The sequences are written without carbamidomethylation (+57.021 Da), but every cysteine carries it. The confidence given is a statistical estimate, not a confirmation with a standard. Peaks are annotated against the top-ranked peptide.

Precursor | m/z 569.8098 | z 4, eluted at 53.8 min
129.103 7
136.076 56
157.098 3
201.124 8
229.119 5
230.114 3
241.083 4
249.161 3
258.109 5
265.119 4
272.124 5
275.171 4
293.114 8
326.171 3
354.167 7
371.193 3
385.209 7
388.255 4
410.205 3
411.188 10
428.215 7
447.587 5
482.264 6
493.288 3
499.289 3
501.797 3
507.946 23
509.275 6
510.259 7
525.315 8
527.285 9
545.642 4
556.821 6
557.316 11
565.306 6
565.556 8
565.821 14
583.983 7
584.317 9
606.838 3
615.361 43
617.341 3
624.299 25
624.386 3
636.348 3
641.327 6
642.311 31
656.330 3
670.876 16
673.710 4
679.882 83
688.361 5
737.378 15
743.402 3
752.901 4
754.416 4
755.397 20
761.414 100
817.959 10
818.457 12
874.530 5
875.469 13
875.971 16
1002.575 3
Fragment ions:
  275.171 y2
  388.255 y3
  525.315 y4
  624.386 y5
  874.530 y7
  501.797 y8²⁺
  565.821 y9²⁺
  615.361 y10²⁺
  679.882 y11²⁺
  761.414 y12²⁺
  507.946 y12³⁺
  817.959 y13²⁺
  545.642 y13³⁺
  875.469 y14²⁺
  583.983 y14³⁺
  673.710 y17³⁺
  258.109 b2
  371.193 b3
  428.215 b4
  527.285 b5
  642.311 b6
  755.397 b7
  129.103 y1-H2O
  493.288 y8-NH3²⁺
  557.316 y9-NH3²⁺
  670.876 y11-H2O²⁺
  752.901 y12-NH3²⁺
  241.083 b2-NH3
  354.167 b3-NH3
  410.205 b4-H2O
  411.188 b4-NH3
  509.275 b5-H2O
  510.259 b5-NH3
  624.299 b6-H2O
  737.378 b7-H2O
  230.114 a2
  499.289 a5
  565.306 prec-H2O⁴⁺
  565.556 prec-NH3⁴⁺
  157.098 int. GV
  201.124 int. N(deam)L-CO
  229.119 int. N(deam)L
  265.119 int. YE-CO
  272.124 int. GVN(deam)
  293.114 int. YE
  385.209 int. LGVN(deam)
  136.076 immonium Y
  584.317 y14³⁺ iso1
  818.457 y13²⁺ iso1
  875.971 y14²⁺ iso1
Candidate: QELGVN(deam)LYEVQQHLVHLQK (prob. 99%)
Calculated monoisotopic mass: 2275.1961 Da | Precursor mass error: +6.1 ppm | Matched intensity: 93% | Bonds covered: 15 of 18 | Protein: Coiled-coil domain-containing protein 40 (CCDC40, Q4G0X9) | Location: 325-343 | Protein's organism: Homo sapiens | Order not fixed by the main ion series: Q1-E2, H13-L14, Q18-K19

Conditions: Organism: Homo sapiens. Peptides were produced with trypsin as the protease. Which fragmentation method? HCD.